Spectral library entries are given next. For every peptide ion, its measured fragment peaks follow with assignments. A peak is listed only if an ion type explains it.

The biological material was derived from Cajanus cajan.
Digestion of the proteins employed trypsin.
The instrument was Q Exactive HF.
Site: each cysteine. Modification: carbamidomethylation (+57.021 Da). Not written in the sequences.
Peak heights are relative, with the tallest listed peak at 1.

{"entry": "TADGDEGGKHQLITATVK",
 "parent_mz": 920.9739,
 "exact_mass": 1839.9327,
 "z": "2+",
 "mz": [130.086,145.097,147.113,173.092,246.181,256.129,274.140,288.082,288.119,347.229,359.119,400.257,418.266,442.157,460.168,501.304,519.314,548.736,571.199,605.278,626.872,632.397,661.822,682.387,691.395,703.339,712.345,738.857,745.482,747.867,777.419,789.382,798.388,831.345,834.931,856.516,873.541,911.968,912.470,950.396,1010.599,1096.468,1195.716,1209.549,1252.739,1322.634,1381.788,1405.668,1423.682,1494.713,1495.719],
 "intensity": [0.441,0.770,0.732,0.659,0.557,0.278,0.148,0.268,0.224,0.738,0.147,0.160,0.426,0.216,0.278,0.156,1.000,0.177,0.144,0.252,0.192,0.428,0.329,0.207,0.396,0.165,0.181,0.212,0.426,0.192,0.566,0.473,0.137,0.165,0.313,0.153,0.475,0.389,0.528,0.691,0.928,0.328,0.173,0.448,0.318,0.582,0.143,0.138,0.196,0.157,0.169],
 "ion": ["y1-17","a2","y1","b2","y2","internal TAT-18","internal TAT","internal DGD","b3","y3","internal ADGD","y4-18","y4","b5-18","b5","y5-18","y5","b11^2+","b6-18","b12^2+","y12^2+","y6","b13^2+","y13-18^2+","y13^2+","b14-18^2+","b14^2+","b15-18^2+","y7","b15^2+","y15^2+","b16-18^2+","b16^2+","b9","y16^2+","y8-17","y8","precursor-18^2+","precursor-18^2+ isotope","b10-18","y9","b11","y11","b12","y12","b13","y13","b14-18","b14","b15","b15 isotope"]}
Estimated probability: 0.99

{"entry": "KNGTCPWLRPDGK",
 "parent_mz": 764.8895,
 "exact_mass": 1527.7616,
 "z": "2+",
 "mz": [204.135,226.119,243.147,416.214,561.247,572.316,663.324,685.401,691.838,692.327,700.838,755.886,756.378,968.532,1128.562,1229.613,1286.632,1400.672],
 "intensity": [0.095,0.082,0.060,0.079,0.069,0.263,0.083,0.098,0.063,0.083,0.387,0.101,0.369,1.000,0.368,0.064,0.544,0.543],
 "ion": ["y2","b2-17","b2","y4","b5","y5","b11^2+","y6","b12^2+","y12-17^2+","y12^2+","precursor-18^2+","precursor-17^2+","y8","y9","y10","y11","y12"]}
Estimated probability: 0.99

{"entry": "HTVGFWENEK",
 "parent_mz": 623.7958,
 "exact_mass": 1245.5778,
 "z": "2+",
 "mz": [130.086,147.113,159.092,211.119,216.098,221.104,226.082,239.114,244.093,258.145,276.157,316.129,334.154,373.171,390.198,391.176,395.203,430.172,501.229,514.277,519.241,524.260,542.270,614.790,688.297,700.356,705.320,710.339,728.351,839.382,852.384,857.396,892.383,909.409,953.425,971.440,1008.478,1082.465,1100.484,1109.526],
 "intensity": [0.305,0.385,0.481,0.251,0.080,0.148,0.103,1.000,0.131,0.370,0.113,0.183,0.092,0.280,0.611,0.102,0.079,0.094,0.213,0.108,0.358,0.195,0.267,0.344,0.116,0.096,0.362,0.227,0.151,0.222,0.135,0.177,0.072,0.586,0.155,0.100,0.637,0.085,0.070,0.465],
 "ion": ["y1-17","y1","imm W","a2","internal EN-28","b2-18","internal EN-18","b2","internal EN","y2-18","y2","internal WE","internal FW","y3-17","y3","internal GFW","b4","internal WEN","y4-18","a5","y4","b5-18","b5","precursor-18^2+","y5-17","a6","y5","b6-18","b6","b7-18","y6","b7","y7-17","y7","b8-18","b8","y8","b9-18","b9","y9"]}
Estimated probability: 0.99